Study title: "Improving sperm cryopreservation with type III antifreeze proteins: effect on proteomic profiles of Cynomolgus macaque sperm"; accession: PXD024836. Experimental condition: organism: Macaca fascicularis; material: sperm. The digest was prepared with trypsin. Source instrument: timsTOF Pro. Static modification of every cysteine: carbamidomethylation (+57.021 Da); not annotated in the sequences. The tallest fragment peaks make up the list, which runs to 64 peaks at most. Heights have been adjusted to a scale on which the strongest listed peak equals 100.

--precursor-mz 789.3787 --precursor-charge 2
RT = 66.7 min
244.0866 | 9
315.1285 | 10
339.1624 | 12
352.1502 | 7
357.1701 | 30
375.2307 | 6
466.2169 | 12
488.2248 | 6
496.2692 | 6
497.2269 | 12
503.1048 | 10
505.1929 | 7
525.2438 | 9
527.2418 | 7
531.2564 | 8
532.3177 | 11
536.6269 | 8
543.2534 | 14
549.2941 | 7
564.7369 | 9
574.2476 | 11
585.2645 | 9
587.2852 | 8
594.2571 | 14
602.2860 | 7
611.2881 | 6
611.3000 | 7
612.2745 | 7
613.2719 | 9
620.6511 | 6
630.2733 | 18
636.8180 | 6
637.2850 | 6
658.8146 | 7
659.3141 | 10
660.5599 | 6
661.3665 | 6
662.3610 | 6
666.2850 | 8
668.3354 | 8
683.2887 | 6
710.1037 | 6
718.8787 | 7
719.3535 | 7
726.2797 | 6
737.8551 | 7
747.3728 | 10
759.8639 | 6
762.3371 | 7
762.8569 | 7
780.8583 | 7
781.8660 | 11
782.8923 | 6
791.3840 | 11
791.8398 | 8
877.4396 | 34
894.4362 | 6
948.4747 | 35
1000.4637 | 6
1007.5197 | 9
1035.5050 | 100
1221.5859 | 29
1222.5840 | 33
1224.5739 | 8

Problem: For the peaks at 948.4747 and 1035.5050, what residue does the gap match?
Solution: The spacing of 87.0303 matches serine (S), whose residue mass is 87.0320.

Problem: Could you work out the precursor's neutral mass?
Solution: (m/z − 1.00728) × 2 = 1576.743 Da.

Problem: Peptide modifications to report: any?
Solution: None.

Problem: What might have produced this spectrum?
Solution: ENIWSASEEMLLR (secure, 99%)

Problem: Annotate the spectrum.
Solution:
b3-H2O	339.1624
b3	357.1701
b4-H2O	525.2438
y4	532.3177
b4	543.2534
y10-H2O 2+	602.2860
y10 2+	611.3000
b5-H2O	612.2745
y5	661.3665
precursor-NH3 2+	780.8583
y7	877.4396
y8	948.4747
y9	1035.5050
y10	1221.5859
y10 isotope	1222.5840

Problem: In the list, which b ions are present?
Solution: b3 and b4.